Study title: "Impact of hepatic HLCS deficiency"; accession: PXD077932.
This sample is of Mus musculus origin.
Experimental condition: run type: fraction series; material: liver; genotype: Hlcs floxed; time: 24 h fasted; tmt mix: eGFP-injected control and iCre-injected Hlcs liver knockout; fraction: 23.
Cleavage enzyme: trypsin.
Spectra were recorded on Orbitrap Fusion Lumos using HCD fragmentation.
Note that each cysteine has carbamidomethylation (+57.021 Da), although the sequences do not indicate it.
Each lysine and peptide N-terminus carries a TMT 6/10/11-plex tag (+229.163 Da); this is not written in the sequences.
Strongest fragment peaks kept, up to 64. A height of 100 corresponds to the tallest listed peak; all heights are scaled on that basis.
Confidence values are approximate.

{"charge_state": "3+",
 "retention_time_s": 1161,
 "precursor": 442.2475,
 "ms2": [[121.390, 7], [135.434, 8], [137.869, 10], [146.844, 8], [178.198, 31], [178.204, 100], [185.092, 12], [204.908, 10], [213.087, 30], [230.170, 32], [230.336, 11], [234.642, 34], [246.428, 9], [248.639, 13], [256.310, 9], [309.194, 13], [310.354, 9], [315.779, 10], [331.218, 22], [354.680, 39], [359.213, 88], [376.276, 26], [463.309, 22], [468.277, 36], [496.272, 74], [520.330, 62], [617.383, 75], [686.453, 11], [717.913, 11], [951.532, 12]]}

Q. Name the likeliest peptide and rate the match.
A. EHPDPGSK
Estimated confidence: almost certain, 99%

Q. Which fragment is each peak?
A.
int PD-CO	185.092
int PD	213.087
tag ion	230.170
b2++	248.639
y4++	309.194
a1+	331.218
b4++	354.680
b1+	359.213
y1+	376.276
y2+	463.309
a2+	468.277
b2+	496.272
y3+	520.330
y4+	617.383

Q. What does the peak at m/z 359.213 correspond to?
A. Peak m/z 359.213 -> b1+: the first residue (E), charge 1+.

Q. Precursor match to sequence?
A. The m/z should be 442.2469 in theory, so the error is +1.4 ppm.

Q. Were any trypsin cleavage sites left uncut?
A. Count: 0.

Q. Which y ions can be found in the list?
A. y1, y2, y3 and y4.